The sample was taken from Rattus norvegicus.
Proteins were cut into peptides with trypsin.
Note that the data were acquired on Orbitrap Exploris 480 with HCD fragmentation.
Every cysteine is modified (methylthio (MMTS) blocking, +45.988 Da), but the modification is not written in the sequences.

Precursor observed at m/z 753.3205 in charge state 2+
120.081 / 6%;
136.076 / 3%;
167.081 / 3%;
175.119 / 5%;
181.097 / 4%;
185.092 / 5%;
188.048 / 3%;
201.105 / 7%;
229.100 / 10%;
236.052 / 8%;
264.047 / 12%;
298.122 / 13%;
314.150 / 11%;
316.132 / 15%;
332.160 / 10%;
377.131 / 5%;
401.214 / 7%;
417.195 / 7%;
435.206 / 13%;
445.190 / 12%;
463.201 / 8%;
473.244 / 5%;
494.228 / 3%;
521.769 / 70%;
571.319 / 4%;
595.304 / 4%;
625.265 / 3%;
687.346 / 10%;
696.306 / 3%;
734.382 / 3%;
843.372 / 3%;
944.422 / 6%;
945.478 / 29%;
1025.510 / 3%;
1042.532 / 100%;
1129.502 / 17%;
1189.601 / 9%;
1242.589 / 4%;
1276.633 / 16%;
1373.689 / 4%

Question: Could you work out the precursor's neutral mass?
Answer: Multiplying (m/z − 1.00728) by 2 gives a neutral mass of 1504.626 Da.

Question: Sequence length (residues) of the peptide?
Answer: Its length is 13 residues.

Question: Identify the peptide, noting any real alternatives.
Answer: NCIGQTFAMSEMK (99%)

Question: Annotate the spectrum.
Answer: {"y4": 494.228, "y5": 625.265, "y6": 696.306, "y7": 843.372, "y8": 944.422, "y10": 1129.502, "y11": 1242.589, "b2": 264.047, "b3": 377.131, "a2": 236.052, "F immonium": 120.081}

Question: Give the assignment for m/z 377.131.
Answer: m/z: 377.131 | Ion: b3 | Description: the first 3 residues (NCI), charge 1+

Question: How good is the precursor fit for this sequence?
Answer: A theoretical m/z of 753.3164 puts the error at +5.4 ppm.

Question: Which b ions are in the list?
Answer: b2 and b3.

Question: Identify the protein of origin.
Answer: Cytochrome P450 4F1 (Cyp4f1, P33274), residues 467 to 479 (other genes whose proteins hold it: 2).